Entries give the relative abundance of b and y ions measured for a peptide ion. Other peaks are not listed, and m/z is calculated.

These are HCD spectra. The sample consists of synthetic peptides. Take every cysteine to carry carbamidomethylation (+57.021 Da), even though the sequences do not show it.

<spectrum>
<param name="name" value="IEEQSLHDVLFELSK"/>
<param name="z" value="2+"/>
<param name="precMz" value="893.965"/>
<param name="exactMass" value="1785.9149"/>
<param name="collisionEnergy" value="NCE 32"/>
<mz_values>147.11 234.14 243.13 347.23 372.18 476.27 476.72 500.24 526.26 544.29 582.80 587.27 600.83 623.34 644.35 656.33 700.35 708.38 720.85 736.42 772.90 820.91 835.49 837.41 950.52 952.44 1051.51 1087.58 1164.59 1200.66 1287.69 1311.66 1415.75 1440.70 1544.80 1553.78 1640.82</mz_values>
<intensity_values>38 100 59 50 22 30 3 8 8 11 5 11 3 30 8 4 16 9 4 24 26 3 14 32 29 28 39 49 34 13 18 13 4 22 5 8 3</intensity_values>
<assignment>"y1" "y2" "b2" "y3" "b3" "y4" "b8 2+" "b4" "b9 2+" "y9 2+" "b10 2+" "b5" "y10 2+" "y5" "y11 2+" "b11 2+" "b6" "y12 2+" "b12 2+" "y6" "y13 2+" "b14 2+" "y7" "b7" "y8" "b8" "b9" "y9" "b10" "y10" "y11" "b11" "y12" "b12" "y13" "b13" "b14"</assignment>
</spectrum>

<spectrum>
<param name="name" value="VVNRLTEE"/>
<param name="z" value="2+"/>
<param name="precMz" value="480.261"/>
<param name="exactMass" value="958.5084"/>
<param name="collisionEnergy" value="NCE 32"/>
<mz_values>148.06 199.14 277.10 469.29 582.37 683.42 761.38 812.46 860.45</mz_values>
<intensity_values>22 15 5 10 9 11 100 16 42</intensity_values>
<assignment>"y1" "b2" "y2" "b4" "b5" "b6" "y6" "b7" "y7"</assignment>
</spectrum>

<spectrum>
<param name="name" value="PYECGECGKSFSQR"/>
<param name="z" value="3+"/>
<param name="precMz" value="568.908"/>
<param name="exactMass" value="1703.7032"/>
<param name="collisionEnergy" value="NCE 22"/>
<mz_values>175.12 261.12 312.66 390.17 390.21 405.22 485.23 541.21 549.75 550.20 578.26 584.72 624.31 658.28 722.80 736.26 804.33 809.43 896.29 953.31</mz_values>
<intensity_values>2 25 2 9 2 2 13 2 2 2 15 4 13 35 100 5 49 1 2 2</intensity_values>
<assignment>"y1" "b2" "y5 2+" "b3" "y3" "y7 2+" "y8 2+" "b9 2+" "y9 2+" "b4" "y10 2+" "b10 2+" "y5" "y11 2+" "y12 2+" "b6" "y13 2+" "y7" "b7" "b8"</assignment>
</spectrum>

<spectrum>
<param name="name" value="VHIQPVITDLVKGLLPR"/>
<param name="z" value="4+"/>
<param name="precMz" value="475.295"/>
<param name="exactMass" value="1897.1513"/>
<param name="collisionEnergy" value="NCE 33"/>
<mz_values>175.12 237.13 239.64 272.17 288.17 337.70 342.23 350.22 385.26 391.77 448.31 478.28 498.34 505.82 555.36 556.35 575.33 612.89 662.42 674.40 683.46 710.95 782.52 787.48 895.61 1010.64 1111.68</mz_values>
<intensity_values>5 39 4 13 9 2 11 32 8 5 11 100 5 16 69 62 9 60 3 13 65 2 27 1 7 10 6</intensity_values>
<assignment>"y1" "b2" "b4 2+" "y2" "b5 2+" "b6 2+" "y6 2+" "b3" "y3" "y7 2+" "y8 2+" "b4" "y4" "y9 2+" "y5" "y10 2+" "b5" "y11 2+" "y12 2+" "b6" "y6" "y13 2+" "y7" "b7" "y8" "y9" "y10"</assignment>
</spectrum>

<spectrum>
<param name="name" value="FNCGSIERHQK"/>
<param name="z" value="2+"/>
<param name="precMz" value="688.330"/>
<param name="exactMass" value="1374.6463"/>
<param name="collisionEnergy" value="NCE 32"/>
<mz_values>147.11 262.12 275.17 412.23 422.15 551.25 557.77 568.33 614.80 615.28 697.37 810.46 954.51 964.43 1114.54</mz_values>
<intensity_values>21 73 22 25 26 18 100 29 70 70 44 22 98 28 85</intensity_values>
<assignment>"y1" "b2" "y2" "y3" "b3" "b9 2+" "y9 2+" "y4" "y10 2+" "b10 2+" "y5" "y6" "y8" "b8" "y9"</assignment>
</spectrum>

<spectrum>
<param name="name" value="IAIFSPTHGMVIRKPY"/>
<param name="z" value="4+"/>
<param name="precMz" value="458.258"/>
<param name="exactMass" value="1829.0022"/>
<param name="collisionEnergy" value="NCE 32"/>
<mz_values>182.08 185.13 279.13 298.21 367.54 388.24 401.22 407.23 433.57 434.24 453.77 462.58 482.28 511.61 549.30 550.81 563.33 601.33 649.86 676.41 693.37 766.91 775.48 823.45 906.52 963.54 1100.60 1201.65 1298.70</mz_values>
<intensity_values>5 91 35 3 6 1 5 7 47 16 1 25 8 8 2 66 10 22 100 9 99 97 10 2 7 28 7 4 2</intensity_values>
<assignment>"y1" "b2" "y2" "b3" "y9 3+" "y6 2+" "y10 3+" "y3" "y11 3+" "b8 2+" "y7 2+" "y12 3+" "y8 2+" "y13 3+" "y14 3+" "y9 2+" "y4" "y10 2+" "y11 2+" "y5" "y12 2+" "y13 2+" "y6" "y14 2+" "y7" "y8" "y9" "y10" "y11"</assignment>
</spectrum>

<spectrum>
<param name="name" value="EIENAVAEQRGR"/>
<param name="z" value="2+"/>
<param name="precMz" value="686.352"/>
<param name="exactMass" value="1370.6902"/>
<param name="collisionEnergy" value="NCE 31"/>
<mz_values>175.12 500.77 516.30 621.83</mz_values>
<intensity_values>67 100 33 67</intensity_values>
<assignment>"y1" "y9 2+" "y4" "y11 2+"</assignment>
</spectrum>

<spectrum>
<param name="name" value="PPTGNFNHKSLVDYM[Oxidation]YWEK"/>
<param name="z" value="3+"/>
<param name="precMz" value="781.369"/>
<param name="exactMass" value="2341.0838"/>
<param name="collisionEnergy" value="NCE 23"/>
<mz_values>147.11 276.16 433.20 462.23 497.25 540.76 597.31 625.30 646.84 704.35 728.34 739.36 785.89 807.88 859.40 865.40 935.40 940.94 1033.98 1050.42 1074.50 1098.50 1123.02 1149.49 1262.58 1349.61</mz_values>
<intensity_values>10 8 3 3 100 23 26 3 41 30 7 15 3 3 4 16 14 10 8 23 11 12 11 15 11 29</intensity_values>
<assignment>"y1" "y2" "b8 2+" "y3" "b9 2+" "b10 2+" "b11 2+" "y4" "b12 2+" "b13 2+" "b7" "y11 2+" "b14 2+" "y12 2+" "b15 2+" "b8" "y6" "b16 2+" "b17 2+" "y7" "y17 2+" "b18 2+" "y18 2+" "y8" "y9" "y10"</assignment>
</spectrum>

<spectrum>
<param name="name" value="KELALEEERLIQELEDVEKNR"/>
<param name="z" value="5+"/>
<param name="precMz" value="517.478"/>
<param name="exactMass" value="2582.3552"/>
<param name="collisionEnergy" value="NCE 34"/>
<mz_values>175.12 258.14 289.16 323.19 371.23 380.70 417.26 442.27 445.22 501.76 546.30 549.79 555.35 566.29 590.98 606.34 630.31 634.00 645.37 662.88 677.01 684.39 726.91 760.39 791.43 813.44 889.44 1002.52 1131.56</mz_values>
<intensity_values>28 23 13 13 21 20 28 100 29 33 45 27 45 27 17 29 11 38 30 16 23 9 4 50 5 6 40 11 4</intensity_values>
<assignment>"y1" "b2" "y2" "y5 2+" "b3" "y6 2+" "y3" "b4" "y7 2+" "y8 2+" "y4" "b9 2+" "b5" "y9 2+" "y14 3+" "b10 2+" "y10 2+" "y15 3+" "y5" "b11 2+" "y16 3+" "b6" "b12 2+" "y6" "b13 2+" "b7" "y7" "y8" "y9"</assignment>
</spectrum>

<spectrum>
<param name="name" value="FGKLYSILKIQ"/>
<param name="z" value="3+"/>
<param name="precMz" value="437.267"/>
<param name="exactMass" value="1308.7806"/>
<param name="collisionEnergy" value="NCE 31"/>
<mz_values>147.08 205.10 251.17 260.16 305.17 307.72 333.19 348.69 388.26 446.28 501.34 553.35 581.86 582.36 609.34 614.42 696.37 701.46 809.46 864.52 922.54 977.60</mz_values>
<intensity_values>32 5 6 68 2 2 12 3 59 21 100 2 6 4 10 12 29 13 4 5 1 3</intensity_values>
<assignment>"y1" "b2" "y4 2+" "y2" "b5 2+" "y5 2+" "b3" "b6 2+" "y3" "b4" "y4" "y9 2+" "y10 2+" "b10 2+" "b5" "y5" "b6" "y6" "b7" "y7" "b8" "y8"</assignment>
</spectrum>

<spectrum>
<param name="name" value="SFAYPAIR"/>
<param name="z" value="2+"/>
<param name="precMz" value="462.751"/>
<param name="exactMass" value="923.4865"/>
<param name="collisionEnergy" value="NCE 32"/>
<mz_values>228.65 235.11 306.14 310.18 345.70 359.24 456.29 619.36 690.39</mz_values>
<intensity_values>4 55 5 49 2 1 15 100 52</intensity_values>
<assignment>"y4 2+" "b2" "b3" "y5 2+" "y6 2+" "y3" "y4" "y5" "y6"</assignment>
</spectrum>